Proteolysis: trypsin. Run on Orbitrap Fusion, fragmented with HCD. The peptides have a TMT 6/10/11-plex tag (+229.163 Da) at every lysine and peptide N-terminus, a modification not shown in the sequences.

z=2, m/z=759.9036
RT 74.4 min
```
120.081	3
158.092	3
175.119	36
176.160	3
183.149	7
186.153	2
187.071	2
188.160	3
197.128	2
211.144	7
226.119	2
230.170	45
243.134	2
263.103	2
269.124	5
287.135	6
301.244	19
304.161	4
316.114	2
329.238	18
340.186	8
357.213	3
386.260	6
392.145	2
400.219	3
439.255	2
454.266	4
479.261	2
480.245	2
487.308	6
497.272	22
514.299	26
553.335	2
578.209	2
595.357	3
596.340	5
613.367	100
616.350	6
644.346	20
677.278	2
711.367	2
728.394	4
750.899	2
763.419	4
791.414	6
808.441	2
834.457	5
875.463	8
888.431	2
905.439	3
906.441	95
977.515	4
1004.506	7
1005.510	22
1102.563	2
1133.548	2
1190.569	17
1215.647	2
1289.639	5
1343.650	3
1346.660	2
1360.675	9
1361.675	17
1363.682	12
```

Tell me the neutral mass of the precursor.
1517.793 Da, obtained as 2 × (m/z − 1.00728).

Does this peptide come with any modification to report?
None to report.

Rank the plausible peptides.
VGEEFDVPLER (confident)

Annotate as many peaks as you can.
{"y1": 175.119, "y2": 304.161, "y4": 514.299, "y5": 613.367, "y6": 728.394, "y7": 875.463, "y8": 1004.506, "y9": 1133.548, "y10": 1190.569, "b1": 329.238, "b2": 386.260, "b4": 644.346, "b5": 791.414, "b6": 906.441, "b7": 1005.510, "b8": 1102.563, "b9": 1215.647, "y1-NH3": 158.092, "y2-NH3": 287.135, "y3-NH3": 400.219, "y4-NH3": 497.272, "y5-H2O": 595.357, "y5-NH3": 596.340, "y6-NH3": 711.367, "b6-H2O": 888.431, "a1": 301.244, "a3": 487.308, "a4": 616.350, "a5": 763.419, "a7": 977.515, "p-H2O++": 750.899, "int. PL-CO": 183.149, "int. GE": 187.071, "int. VP": 197.128, "int. PL": 211.144, "int. LE": 243.134, "int. FD": 263.103, "int. GEE": 316.114, "int. PLE": 340.186, "int. EFD": 392.145, "int. VPLE": 439.255, "imm(F)": 120.081, "cleaved tag": 230.170}

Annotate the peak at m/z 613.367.
Identity of m/z 613.367: y5 - the last 5 residues (VPLER), charge 1+.

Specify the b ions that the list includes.
b1, b2, b4, b5, b6, b7, b8 and b9.

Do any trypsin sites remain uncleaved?
None present.

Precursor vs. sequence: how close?
The computed m/z is 759.9037; the error is therefore -0.1 ppm.